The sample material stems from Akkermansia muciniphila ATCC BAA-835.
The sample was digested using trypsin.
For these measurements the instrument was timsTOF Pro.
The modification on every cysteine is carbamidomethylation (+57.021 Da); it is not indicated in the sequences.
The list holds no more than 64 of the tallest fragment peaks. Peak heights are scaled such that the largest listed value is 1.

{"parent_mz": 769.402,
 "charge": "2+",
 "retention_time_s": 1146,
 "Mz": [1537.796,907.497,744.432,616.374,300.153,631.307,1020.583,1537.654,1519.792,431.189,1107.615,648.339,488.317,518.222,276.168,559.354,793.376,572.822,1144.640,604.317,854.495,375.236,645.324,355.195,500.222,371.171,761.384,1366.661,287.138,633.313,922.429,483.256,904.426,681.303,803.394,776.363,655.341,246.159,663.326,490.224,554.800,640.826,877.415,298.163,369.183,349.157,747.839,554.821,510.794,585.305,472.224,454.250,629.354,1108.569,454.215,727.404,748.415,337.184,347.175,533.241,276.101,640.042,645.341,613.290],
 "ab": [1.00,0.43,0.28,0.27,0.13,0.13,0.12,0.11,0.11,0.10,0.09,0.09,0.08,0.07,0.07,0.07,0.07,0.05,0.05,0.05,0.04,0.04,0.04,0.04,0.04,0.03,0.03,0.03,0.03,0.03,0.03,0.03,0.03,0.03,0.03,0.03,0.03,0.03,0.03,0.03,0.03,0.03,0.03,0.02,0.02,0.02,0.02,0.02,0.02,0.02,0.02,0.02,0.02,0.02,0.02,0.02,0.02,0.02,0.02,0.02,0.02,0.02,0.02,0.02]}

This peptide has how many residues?
The peptide has 14 residues.

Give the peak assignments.
internal-GMS 276.101
y2 276.168
b3 300.153
y3 375.236
b4 431.189
y8(2+) 454.250
y4 488.317
b5-H2O 500.222
y9(2+) 510.794
b5 518.222
y5 559.354
b6-H2O 613.290
y6 616.374
b6 631.307
y12(2+) 648.339
y7-NH3 727.404
y7 744.432
b7-H2O 776.363
b8-H2O 904.426
y8 907.497
b8 922.429
y9 1020.583
y10 1107.615
precursor 1537.796

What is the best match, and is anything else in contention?
LEGMSLYQGALVTR (confident, 99%)

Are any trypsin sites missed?
No site was missed.

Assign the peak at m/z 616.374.
It is y6 at m/z 616.374: the last 6 residues (GALVTR), charge 1+.